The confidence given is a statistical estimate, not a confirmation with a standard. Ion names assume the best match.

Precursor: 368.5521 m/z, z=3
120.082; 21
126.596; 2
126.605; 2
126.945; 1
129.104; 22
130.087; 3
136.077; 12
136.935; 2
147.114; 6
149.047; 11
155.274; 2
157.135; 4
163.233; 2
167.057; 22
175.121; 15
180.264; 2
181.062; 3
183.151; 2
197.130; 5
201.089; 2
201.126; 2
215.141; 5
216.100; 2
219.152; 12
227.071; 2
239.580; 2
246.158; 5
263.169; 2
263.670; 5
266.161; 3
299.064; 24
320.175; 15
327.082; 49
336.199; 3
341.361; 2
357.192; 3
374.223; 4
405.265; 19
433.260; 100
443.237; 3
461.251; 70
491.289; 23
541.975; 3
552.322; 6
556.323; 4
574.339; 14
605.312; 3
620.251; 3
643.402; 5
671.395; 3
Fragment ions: 175.121 y1 | 246.158 y2 | 461.251 y4 | 574.339 y5 | 671.395 y6 | 336.199 y6^2 | 320.175 b2 | 433.260 b3 | 643.402 b5 | 357.192 y3-NH3 | 443.237 y4-H2O | 556.323 y5-H2O | 405.265 a3 | 552.322 precursor^2 | 201.126 internal LS | 216.100 internal SQ | 136.077 immonium Y
Matches:
1. RYLPLSQAR, probability 0.99
PTMs: none
Molecular formula: C49H82N16O13
Calculated monoisotopic mass: 1102.6247 Da
Error: +8.8 ppm
Intensity explained: 53%
Backbone bonds with an ion: 6 of 8
Precursor neutral mass: 1102.634 Da
Residues whose order the peaks leave open: R1-Y2, S6-Q7

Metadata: Species sampled: Homo sapiens. Proteolytic enzyme: trypsin. Spectra were acquired by HCD fragmentation.